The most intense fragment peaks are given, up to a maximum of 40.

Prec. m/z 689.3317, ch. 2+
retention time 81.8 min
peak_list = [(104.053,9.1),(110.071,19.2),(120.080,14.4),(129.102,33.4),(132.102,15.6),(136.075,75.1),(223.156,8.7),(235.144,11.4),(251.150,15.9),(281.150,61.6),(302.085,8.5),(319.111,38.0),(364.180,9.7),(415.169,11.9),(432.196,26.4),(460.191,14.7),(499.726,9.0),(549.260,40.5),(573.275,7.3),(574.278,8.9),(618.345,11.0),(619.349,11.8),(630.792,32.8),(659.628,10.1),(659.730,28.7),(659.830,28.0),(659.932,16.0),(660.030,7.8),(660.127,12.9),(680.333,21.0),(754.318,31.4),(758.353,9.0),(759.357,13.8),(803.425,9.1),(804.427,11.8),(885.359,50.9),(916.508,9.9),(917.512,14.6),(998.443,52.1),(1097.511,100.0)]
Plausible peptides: {"HLMEENMIVYV": "99%"}
Modified residues: none
Monoisotopic mass: 1376.6468 Da
Error: +1.5 ppm
Intensity explained: 56%
Bonds covered: 6 of 10
Source protein: NAD kinase (NADK, O95544)
Protein positions: 128-138
Measured neutral mass: 1376.649 Da
Marked peaks: imm(M) = 104.053, imm(H) = 110.071, imm(Y) = 136.075, a(2) = 223.156, b(2) = 251.150, y(2) = 281.150, b(3)-H2O = 364.180, b(8)^2 = 499.726, b(9)^2 = 549.260, b(10)^2 = 630.792, b(6) = 754.318, b(7) = 885.359, b(8) = 998.443, b(9) = 1097.511

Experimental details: The sample analysed here came from Homo sapiens. Recorded for this sample: run type: fraction series; strain: SK-N-MC expressing HLA-A*02:01; material: cells; health: Ewing sarcoma; treatment: interferon gamma; dose: 100 IU/mL; time: 24 h; extract: HLA class I peptides (bb7.2 immunoprecipitation); fraction: 8. Enzyme: none (no digestion step). For these measurements the instrument was Orbitrap Fusion and fragmentation was done by HCD.